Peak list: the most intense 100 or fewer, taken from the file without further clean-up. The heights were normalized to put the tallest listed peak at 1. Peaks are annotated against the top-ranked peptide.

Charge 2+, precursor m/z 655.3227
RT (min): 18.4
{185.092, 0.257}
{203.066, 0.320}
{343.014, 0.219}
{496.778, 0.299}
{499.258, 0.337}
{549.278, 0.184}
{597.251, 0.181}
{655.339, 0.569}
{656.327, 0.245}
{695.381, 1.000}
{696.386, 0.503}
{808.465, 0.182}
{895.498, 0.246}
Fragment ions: 499.258: y4 | 695.381: y6 | 808.465: y7 | 895.498: y8 | 496.778: y9^2+ | 203.066: b2 | 597.251: b6-H2O | 185.092: int. PS | 549.278: int. PVTNH | 696.386: y6 iso1
Peptide call: SDDPSLPVTNHK
Certainty: 99%
Other candidates: none in contention
Chemical formula: C55H88N16O21 | Calculated monoisotopic mass: 1308.6310 Da | Precursor mass error: -0.1 ppm | Explained intensity: 77% | Bond coverage: 6 of 11 | Cleavage: one end was not made by the enzyme

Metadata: Metaproteomic analysis of biological traces recovered from historical garments to identify proteins from humans, microbes and other organisms. Thirteen textile samples were analysed. Sample details: material: biological traces on historical clothing; extract: SDS-PAGE single band, trypsin digest. The digest was prepared with trypsin. The mass spectrometer used for acquisition was Orbitrap Astral.